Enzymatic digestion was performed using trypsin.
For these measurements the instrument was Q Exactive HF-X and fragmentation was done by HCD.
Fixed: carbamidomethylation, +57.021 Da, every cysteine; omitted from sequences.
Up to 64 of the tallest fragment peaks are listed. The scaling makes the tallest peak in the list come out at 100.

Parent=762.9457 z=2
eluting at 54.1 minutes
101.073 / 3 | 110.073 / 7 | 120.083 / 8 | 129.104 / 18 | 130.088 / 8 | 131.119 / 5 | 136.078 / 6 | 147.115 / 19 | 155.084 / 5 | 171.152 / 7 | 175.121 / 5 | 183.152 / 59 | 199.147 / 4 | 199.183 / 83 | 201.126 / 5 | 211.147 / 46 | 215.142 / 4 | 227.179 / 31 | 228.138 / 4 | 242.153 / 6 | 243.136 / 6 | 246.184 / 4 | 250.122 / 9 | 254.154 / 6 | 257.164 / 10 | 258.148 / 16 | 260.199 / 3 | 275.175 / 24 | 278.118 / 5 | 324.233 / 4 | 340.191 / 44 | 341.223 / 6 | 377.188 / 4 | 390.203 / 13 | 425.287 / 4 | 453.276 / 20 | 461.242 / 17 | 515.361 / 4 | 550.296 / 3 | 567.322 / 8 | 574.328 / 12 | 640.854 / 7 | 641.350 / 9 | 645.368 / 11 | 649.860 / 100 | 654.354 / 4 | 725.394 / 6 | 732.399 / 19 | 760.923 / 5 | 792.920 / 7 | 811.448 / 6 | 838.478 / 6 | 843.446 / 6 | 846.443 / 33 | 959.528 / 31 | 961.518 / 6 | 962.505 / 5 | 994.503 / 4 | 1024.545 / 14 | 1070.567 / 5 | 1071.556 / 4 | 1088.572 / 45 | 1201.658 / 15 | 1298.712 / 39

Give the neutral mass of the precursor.
Applying (m/z − 1.00728) × 2 yields 1523.877 Da.

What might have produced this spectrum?
IIPLELNSALADQK 0.99

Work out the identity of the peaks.
mz,ion
101.073,immonium Q
129.104,y1-H2O
130.088,y1-NH3
147.115,y1
183.152,internal IP-CO
199.183,a2
211.147,internal IP
215.142,internal LE-CO
227.179,b2
228.138,internal LN
243.136,internal LE
257.164,y2-H2O
258.148,y2-NH3
275.175,y2
324.233,b3
340.191,internal PLE
390.203,y3
453.276,internal IPLE
461.242,y4
567.322,internal PLELN
574.328,y5
640.854,y12-H2O²⁺
641.350,y12-NH3²⁺
645.368,y6
649.860,y12²⁺
654.354,internal PLELNS
732.399,y7
846.443,y8
959.528,y9
1070.567,y10-H2O
1071.556,y10-NH3
1088.572,y10
1201.658,y11
1298.712,y12

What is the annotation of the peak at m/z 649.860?
Identity of m/z 649.860: y12²⁺ - the last 12 residues (PLELNSALADQK), charge 2+.

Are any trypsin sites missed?
No, none.

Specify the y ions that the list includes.
y1, y2, y3, y4, y5, y6, y7, y8, y9, y10, y11 and y12.

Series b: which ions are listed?
b2 and b3.